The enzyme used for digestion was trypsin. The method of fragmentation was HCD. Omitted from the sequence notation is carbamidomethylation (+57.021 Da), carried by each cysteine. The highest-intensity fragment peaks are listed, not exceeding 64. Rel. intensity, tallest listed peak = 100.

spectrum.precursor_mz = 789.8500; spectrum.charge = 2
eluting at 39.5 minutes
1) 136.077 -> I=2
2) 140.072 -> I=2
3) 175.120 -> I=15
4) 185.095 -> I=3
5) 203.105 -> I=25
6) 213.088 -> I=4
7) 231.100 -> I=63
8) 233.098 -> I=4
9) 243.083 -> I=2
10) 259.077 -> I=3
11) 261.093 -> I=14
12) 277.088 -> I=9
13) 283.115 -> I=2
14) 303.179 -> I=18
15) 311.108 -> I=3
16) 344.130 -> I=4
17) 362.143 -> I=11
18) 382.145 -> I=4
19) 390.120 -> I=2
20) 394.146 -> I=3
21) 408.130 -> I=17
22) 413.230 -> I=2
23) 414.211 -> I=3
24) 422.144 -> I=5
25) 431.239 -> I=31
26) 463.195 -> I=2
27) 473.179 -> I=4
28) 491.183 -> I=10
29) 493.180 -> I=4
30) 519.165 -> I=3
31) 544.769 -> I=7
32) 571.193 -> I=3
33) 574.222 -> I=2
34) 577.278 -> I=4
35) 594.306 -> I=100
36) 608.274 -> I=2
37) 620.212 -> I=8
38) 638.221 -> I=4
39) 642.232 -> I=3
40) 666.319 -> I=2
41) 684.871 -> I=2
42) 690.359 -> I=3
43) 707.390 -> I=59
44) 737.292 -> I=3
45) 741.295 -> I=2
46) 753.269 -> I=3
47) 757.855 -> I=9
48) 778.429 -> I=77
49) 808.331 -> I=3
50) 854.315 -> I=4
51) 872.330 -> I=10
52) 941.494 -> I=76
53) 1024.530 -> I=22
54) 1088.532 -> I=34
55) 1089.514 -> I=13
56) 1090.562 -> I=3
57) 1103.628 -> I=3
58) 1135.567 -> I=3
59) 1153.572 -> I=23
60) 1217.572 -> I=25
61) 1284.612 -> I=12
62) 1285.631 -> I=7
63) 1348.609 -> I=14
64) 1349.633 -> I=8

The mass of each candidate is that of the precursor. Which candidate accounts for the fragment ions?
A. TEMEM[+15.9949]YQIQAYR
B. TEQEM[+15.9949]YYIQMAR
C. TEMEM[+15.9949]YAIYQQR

C, namely TEMEM[+15.9949]YAIYQQR.

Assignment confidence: very likely
Annotation:
y1 175.120
y2 303.179
y3 431.239
y4 594.306
y5 707.390
y6 778.429
y7 941.494
y8 1088.532
y8^2 544.769
y9 1217.572
y10 1348.609
b2 231.100
b3 362.143
b4 491.183
b5 638.221
b7 872.330
y3-H2O 413.230
y3-NH3 414.211
y4-NH3 577.278
y5-NH3 690.359
y8-CH4SO 1024.530
y9-CH4SO 1153.572
y10-CH4SO 1284.612
b2-H2O 213.088
b3-H2O 344.130
b4-H2O 473.179
b5-CH4SO 574.222
b5-H2O 620.212
b6-CH4SO 737.292
b7-CH4SO 808.331
b7-H2O 854.315
a2 203.105
p-CH4SO^2 757.855
int. EM-CO 233.098
int. EM-H2O 243.083
int. EM[+15.9949]-H2O 259.077
int. EM 261.093
int. EM[+15.9949] 277.088
int. M[+15.9949]Y-CO 283.115
int. M[+15.9949]Y 311.108
int. M[+15.9949]YA 382.145
int. MEM[+15.9949]-H2O 390.120
int. MEM[+15.9949] 408.130
int. MEM[+15.9949]Y 571.193
imm. Y 136.077